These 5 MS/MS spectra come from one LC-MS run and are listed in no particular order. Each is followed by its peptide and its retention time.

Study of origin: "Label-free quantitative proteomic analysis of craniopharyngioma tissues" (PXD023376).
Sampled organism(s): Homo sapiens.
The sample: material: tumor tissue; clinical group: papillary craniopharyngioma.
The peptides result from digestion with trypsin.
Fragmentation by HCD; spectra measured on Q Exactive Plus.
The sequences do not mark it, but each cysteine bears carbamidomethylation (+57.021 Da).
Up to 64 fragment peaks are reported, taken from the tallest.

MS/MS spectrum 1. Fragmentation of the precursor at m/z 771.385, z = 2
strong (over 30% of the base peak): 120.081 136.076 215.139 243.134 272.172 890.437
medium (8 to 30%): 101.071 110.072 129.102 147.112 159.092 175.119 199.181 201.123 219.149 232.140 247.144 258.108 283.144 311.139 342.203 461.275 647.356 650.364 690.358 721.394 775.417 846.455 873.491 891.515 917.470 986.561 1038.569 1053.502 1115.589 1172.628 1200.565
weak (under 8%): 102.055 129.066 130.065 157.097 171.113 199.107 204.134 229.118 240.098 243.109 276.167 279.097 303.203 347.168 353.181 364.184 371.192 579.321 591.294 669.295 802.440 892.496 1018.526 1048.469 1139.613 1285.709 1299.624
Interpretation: LEVFYN(+0.98)GAWGTVGK (confidence 99%)
Labelled peaks: 147.112: y1, 204.134: y2, 303.203: y3, 461.275: y5, 647.356: y6, 775.417: y8, 890.437: y9, 1053.502: y10, 1200.565: y11, 1299.624: y12, 243.134: b2, 342.203: b3, 129.102: y1-H2O, 215.139: a2, 101.071: int. GA-CO, 129.066: int. GA, 157.097: int. VG, 201.123: int. TV, 219.149: int. VF-CO, 229.118: int. EV, 247.144: int. VF, 279.097: int. YN(+0.98), 283.144: int. FY-CO, 311.139: int. FY, 102.055: imm(E), 120.081: imm(F), 136.076: imm(Y), 159.092: imm(W)
Retention time: 141.6 min

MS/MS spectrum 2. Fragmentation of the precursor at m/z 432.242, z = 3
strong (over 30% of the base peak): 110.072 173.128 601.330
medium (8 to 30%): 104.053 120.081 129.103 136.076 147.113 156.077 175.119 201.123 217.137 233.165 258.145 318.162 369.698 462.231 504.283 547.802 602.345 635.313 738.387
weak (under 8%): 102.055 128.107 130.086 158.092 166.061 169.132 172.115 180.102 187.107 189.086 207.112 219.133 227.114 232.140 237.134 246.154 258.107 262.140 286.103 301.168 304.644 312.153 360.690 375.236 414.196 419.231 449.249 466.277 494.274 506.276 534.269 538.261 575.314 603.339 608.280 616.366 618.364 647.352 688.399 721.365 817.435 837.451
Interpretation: SLSGLVHPELSR (confidence 99%)
Labelled peaks: 175.119: y1, 375.236: y3, 504.283: y4, 601.330: y5, 301.168: y5++, 738.387: y6, 369.698: y6++, 837.451: y7, 419.231: y7++, 547.802: y10++, 201.123: b2, 158.092: y1-NH3, 721.365: y6-NH3, 360.690: y6-H2O++, 173.128: a2, 237.134: int. VH, 258.145: int. LSG, 102.055: imm(E), 110.072: imm(H)
Retention time: 53.6 min

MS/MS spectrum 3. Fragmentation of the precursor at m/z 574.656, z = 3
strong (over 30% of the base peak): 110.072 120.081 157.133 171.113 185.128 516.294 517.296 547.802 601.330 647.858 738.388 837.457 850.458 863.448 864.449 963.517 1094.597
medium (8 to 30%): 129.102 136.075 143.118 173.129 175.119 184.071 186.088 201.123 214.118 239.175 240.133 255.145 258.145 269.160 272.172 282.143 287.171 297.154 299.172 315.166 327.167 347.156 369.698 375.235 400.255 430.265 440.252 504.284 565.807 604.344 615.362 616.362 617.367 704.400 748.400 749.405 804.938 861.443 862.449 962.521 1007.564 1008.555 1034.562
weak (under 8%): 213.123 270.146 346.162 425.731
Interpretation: LGSGLSLSGLVHPELSR (confidence 99%)
Labelled peaks: 175.119: y1, 375.235: y3, 601.330: y5, 738.388: y6, 369.698: y6++, 837.457: y7, 1007.564: y9, 1094.597: y10, 547.802: y10++, 604.344: y11++, 647.858: y12++, 704.400: y13++, 804.938: y16++, 171.113: b2, 258.145: b3, 315.166: b4, 240.133: b3-H2O, 297.154: b4-H2O, 143.118: a2, 287.171: a4, 110.072: imm(H)
Retention time: 120.3 min

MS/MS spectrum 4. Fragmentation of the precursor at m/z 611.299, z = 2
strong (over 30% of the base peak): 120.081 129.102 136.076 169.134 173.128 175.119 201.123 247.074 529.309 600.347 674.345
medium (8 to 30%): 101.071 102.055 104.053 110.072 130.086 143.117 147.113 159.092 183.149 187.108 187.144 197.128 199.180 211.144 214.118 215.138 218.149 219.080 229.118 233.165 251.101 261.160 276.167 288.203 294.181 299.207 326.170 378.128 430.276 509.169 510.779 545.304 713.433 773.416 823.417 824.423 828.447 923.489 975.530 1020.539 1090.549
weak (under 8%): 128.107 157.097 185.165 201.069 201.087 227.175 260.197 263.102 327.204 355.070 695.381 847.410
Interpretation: MDFDIAGPSIR (confidence 99%)
Labelled peaks: 175.119: y1, 288.203: y2, 529.309: y5, 600.347: y6, 713.433: y7, 975.530: y9, 1090.549: y10, 247.074: b2, 509.169: b4, 219.080: a2, 378.128: int. DFD, 104.053: imm(M), 120.081: imm(F)
Retention time: 116.5 min

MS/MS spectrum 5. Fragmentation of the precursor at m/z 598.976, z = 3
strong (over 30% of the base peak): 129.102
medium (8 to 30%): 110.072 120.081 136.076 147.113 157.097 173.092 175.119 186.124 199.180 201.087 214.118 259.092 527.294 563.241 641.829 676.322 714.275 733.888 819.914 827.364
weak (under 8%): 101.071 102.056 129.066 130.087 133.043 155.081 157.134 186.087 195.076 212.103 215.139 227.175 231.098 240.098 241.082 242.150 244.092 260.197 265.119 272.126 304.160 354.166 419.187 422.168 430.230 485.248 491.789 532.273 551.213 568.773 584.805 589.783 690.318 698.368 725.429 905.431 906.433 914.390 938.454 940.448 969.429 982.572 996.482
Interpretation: GVGDAINN(+0.98)GRDHSIQIK (confidence 95%)
Labelled peaks: 147.113: y1, 260.197: y2, 725.429: y6, 527.294: y9++, 584.805: y10++, 641.829: y11++, 698.368: y12++, 733.888: y13++, 819.914: y15++, 157.097: b2, 214.118: b3, 130.087: y1-NH3, 129.102: a2, 186.124: a3, 242.150: int. IQ, 244.092: int. GDA, 272.126: int. VGD, 101.071: imm(Q), 110.072: imm(H)
Retention time: 38.2 min